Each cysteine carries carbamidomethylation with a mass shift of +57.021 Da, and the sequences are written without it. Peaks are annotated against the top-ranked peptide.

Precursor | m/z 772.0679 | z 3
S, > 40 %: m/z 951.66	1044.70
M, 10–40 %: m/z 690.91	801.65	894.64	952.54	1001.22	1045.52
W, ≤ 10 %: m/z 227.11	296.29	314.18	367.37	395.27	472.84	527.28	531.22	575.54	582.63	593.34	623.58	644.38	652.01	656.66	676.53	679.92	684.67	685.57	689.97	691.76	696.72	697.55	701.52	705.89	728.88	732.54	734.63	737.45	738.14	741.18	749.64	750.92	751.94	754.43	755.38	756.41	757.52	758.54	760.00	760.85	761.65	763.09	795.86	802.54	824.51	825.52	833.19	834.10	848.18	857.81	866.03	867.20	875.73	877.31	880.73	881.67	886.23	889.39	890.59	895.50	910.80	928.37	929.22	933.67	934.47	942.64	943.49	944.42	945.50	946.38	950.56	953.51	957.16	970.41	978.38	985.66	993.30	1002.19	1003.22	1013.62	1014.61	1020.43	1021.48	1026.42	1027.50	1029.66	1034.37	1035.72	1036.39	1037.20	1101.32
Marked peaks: 652.01 y12(2+); 690.91 y20-18(3+); 701.52 y13(2+); 801.65 y15(2+); 866.03 y16(2+); 894.64 y17(2+); 942.64 y18-18(2+); 951.66 y18(2+); 1001.22 y19(2+); 1044.70 y20(2+); 1101.32 y21(2+)
Likeliest peptide: LLSVNGESLVGADHYDAVDVLK
Estimated probability: 99%
Modified residues: none
Backbone bonds with an ion: 9 of 21
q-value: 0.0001
Protein: Protein lap4 (CGI_10025025, K1QIL3)
Protein positions: 819-840
Protein's organism: Magallana gigas
Precursor neutral mass: 2313.182 Da
Residues whose order the peaks leave open: S8-L9, G11-K22

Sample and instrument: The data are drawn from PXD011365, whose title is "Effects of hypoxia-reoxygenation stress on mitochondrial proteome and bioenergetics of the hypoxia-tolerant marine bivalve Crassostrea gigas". The biological source of the sample is Magallana gigas. Experimental condition: material: gill mitochondria; extract: phosphoprotein-enriched mitochondrial proteins. For digestion, trypsin was used. Fragment masses are of low resolution, good to about 0.5 m/z.